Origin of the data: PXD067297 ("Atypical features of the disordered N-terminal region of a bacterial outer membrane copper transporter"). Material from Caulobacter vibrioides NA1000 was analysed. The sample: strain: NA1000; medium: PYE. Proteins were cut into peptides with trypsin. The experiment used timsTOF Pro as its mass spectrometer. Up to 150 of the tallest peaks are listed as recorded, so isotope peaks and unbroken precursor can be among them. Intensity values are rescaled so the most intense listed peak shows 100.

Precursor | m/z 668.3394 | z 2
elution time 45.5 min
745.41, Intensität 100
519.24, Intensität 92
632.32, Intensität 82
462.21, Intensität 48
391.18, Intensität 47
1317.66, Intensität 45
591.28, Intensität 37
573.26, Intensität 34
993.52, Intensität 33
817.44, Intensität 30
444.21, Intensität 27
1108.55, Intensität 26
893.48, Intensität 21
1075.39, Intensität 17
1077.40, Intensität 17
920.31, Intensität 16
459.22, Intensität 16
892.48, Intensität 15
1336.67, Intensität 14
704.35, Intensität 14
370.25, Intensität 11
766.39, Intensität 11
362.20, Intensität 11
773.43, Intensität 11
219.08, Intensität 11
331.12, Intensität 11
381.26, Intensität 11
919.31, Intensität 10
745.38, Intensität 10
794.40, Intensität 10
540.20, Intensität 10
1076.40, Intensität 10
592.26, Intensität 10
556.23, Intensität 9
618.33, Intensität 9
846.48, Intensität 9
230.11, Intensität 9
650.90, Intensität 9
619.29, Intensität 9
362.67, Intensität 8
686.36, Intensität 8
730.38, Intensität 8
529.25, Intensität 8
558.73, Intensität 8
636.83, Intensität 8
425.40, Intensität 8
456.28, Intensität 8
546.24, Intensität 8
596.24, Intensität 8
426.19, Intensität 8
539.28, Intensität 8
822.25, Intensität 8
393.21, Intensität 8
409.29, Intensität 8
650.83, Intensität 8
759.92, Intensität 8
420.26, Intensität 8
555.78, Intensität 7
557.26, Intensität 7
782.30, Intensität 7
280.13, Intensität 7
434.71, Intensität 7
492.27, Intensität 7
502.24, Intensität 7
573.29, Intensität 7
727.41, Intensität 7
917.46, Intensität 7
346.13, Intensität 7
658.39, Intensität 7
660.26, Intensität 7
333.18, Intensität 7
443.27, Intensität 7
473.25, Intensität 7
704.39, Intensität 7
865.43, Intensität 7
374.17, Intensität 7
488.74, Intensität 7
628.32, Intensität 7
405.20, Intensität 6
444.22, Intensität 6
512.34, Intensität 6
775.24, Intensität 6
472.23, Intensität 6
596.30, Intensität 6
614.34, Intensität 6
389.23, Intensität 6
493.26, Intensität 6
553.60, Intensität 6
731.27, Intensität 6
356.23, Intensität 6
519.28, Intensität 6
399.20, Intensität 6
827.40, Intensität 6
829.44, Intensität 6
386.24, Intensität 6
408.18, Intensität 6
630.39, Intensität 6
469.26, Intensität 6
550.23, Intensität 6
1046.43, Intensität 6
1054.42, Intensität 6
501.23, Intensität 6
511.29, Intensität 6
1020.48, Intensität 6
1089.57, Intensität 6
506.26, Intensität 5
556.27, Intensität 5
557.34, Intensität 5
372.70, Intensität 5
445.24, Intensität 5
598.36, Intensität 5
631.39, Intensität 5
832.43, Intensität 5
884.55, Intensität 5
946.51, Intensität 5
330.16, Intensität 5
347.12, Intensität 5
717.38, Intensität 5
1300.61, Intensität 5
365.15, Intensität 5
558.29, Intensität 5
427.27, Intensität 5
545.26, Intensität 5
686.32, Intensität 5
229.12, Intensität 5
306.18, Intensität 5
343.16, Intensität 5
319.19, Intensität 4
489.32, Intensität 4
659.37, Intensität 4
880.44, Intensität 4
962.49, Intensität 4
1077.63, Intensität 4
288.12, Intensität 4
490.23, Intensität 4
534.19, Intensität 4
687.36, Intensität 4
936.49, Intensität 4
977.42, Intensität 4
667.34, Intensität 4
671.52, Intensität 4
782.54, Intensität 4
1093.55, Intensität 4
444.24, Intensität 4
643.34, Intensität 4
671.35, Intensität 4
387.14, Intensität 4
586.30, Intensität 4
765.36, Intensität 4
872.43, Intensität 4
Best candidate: GGLDTFLLGAKDE
Confidence: firm, 99%
Monoisotopic mass: 1334.6718 Da
Share of listed intensity explained: 40%
Taxon: Caulobacter vibrioides
Observed mass: 1334.664 Da
Residues the ladder does not order: G1-L3, K11-E13
Fragment assignments: 745.41 -> y7 | 519.24 -> y5 | 632.32 -> y6 | 462.21 -> y4 | 391.18 -> y3 | 591.28 -> b6 | 573.26 -> b6-H2O | 993.52 -> y9 | 817.44 -> b8 | 444.21 -> b5 | 1108.55 -> y10 | 892.48 -> y8 | 704.35 -> b7 | 686.36 -> b7-H2O | 426.19 -> b5-H2O | 727.41 -> y7-H2O | 501.23 -> y5-H2O | 343.16 -> b4 | 687.36 -> b7-H2O isotope | 586.30 -> b12-NH3 2+